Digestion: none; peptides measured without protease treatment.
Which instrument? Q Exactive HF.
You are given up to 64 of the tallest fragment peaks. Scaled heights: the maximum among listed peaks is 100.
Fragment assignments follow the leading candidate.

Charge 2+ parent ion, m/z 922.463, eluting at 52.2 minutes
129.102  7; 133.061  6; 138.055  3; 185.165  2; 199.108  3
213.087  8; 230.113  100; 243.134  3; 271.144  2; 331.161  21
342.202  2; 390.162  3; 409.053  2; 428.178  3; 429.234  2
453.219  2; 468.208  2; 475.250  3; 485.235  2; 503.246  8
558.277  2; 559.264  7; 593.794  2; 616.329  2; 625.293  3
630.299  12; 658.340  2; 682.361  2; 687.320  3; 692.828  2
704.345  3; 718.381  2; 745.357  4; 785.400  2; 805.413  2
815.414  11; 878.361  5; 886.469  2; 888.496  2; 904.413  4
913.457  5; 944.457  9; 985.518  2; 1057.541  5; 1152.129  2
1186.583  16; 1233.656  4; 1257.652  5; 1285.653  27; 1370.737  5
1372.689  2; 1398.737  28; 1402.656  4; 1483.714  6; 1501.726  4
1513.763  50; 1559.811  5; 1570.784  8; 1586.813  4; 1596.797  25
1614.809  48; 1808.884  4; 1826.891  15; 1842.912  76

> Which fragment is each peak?
133.061 (y1 +N), 230.113 (y2 +P), 331.161 (y3 +T), 658.340 (y6 +VID), 559.264 (b4), 630.299 (b5 +A), 687.320 (b6 +G), 815.414 (b7 +K), 944.457 (b8 +E), 1057.541 (b9 +L), 1186.583 (b10 +E), 593.794 (b10^2+), 1285.653 (b11 +V), 1398.737 (b12 +I), 1513.763 (b13 +D), 1614.809 (b14 +T), 213.087 (y2-NH3), 428.178 (y4-H2O), 1596.797 (b14-H2O), 1257.652 (a11), 1370.737 (a12), 1586.813 (a14), 913.457 (parent-H2O^2+), 199.108 (int TP), 243.134 (int EL), 342.202 (int LEV), 429.234 (int VIDT)

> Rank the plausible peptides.
1. SREWAGKELEVIDTPN (confidence 0.99)

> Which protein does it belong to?
GTPase IMAP family member 6 (GIMAP6, Q6P9H5, Homo sapiens), residues 83 to 98.